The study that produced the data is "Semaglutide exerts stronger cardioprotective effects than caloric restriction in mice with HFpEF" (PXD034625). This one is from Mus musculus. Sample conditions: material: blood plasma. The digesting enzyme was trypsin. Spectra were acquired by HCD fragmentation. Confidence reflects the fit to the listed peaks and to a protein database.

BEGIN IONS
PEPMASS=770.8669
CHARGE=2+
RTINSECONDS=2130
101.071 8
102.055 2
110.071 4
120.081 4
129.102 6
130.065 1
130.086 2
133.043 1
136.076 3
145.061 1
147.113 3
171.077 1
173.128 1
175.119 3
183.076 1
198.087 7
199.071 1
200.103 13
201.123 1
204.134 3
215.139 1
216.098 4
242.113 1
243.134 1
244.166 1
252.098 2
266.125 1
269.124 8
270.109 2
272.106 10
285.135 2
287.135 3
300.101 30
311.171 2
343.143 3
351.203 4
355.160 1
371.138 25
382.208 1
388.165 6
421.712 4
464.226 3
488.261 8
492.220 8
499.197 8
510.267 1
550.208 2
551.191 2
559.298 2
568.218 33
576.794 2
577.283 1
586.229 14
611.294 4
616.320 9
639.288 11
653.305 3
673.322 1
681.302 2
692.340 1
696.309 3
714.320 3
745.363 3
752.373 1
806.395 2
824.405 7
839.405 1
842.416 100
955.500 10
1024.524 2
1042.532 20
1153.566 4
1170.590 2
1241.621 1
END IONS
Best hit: C[+39.9949]GVAQSIPEGAHFGK
Estimated probability: 0.70
Interpreted peaks: 842.42 is y8, 568.22 is b6-18, 300.10 is b3, 371.14 is b4, 1042.53 is y10, 586.23 is b6, 200.10 is int. AQ, 639.29 is int. PEGAHF, 272.11 is a3, 955.50 is y9, 616.32 is y6, 492.22 is int. PEGAH, 499.20 is b5, 488.26 is y4, 101.07 is imm(Q), 269.12 is int. AQS-18, 824.41 is y8-18, 198.09 is int. QS-18, 129.10 is y1-18, 351.20 is y3, 216.10 is int. QS, 421.71 is y8^2, 120.08 is imm(F), 1153.57 is y11-17, 110.07 is imm(H), 204.13 is y2, 287.14 is int. AQS, 147.11 is y1, 745.36 is y7, 343.14 is a4, 285.14 is int. HF, 130.09 is y1-17, 1170.59 is y11, 102.06 is imm(E), 681.30 is b7-18, 559.30 is y5, 576.79 is y11-18^2, 1024.52 is y10-18, 577.28 is y11-17^2, 173.13 is int. SI-28, 201.12 is int. SI, 355.16 is int. PEGA, 1241.62 is y12, 266.13 is int. GAH